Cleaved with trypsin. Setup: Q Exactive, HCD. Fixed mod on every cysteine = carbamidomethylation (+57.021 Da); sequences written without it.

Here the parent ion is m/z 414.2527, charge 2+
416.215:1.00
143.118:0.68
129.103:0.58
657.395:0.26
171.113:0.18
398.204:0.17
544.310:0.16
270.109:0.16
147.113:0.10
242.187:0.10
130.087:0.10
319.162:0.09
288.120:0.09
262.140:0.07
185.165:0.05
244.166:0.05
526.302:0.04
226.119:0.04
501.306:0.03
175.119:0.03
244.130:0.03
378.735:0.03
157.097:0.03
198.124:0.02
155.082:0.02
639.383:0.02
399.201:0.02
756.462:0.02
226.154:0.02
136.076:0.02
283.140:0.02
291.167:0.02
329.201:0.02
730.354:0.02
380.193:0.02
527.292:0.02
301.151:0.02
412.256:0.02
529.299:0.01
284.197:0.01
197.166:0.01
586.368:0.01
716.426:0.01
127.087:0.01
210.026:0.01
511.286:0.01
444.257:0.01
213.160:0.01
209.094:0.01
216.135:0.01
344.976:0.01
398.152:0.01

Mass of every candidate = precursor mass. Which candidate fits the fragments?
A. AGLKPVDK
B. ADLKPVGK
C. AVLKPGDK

Final answer: C, AVLKPGDK. b and y ion matches: 4 for A, 3 for B and 11 for C.

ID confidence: confident, 99%
Assignments: 416.215 y4; 143.118 a2; 129.103 y1-H2O; 657.395 y6; 171.113 b2; 398.204 y4-H2O; 544.310 y5; 270.109 int(PGD); 147.113 y1; 242.187 int(LK); 130.087 y1-NH3; 319.162 y3; 262.140 y2; 185.165 int(VL-CO); 526.302 y5-H2O; 244.130 y2-H2O; 378.735 y7 2+; 155.082 int(PG); 639.383 y6-H2O; 756.462 y7; 226.154 int(KP); 329.201 y6 2+; 301.151 y3-H2O; 284.197 b3; 127.087 int(PG-CO); 213.160 int(VL)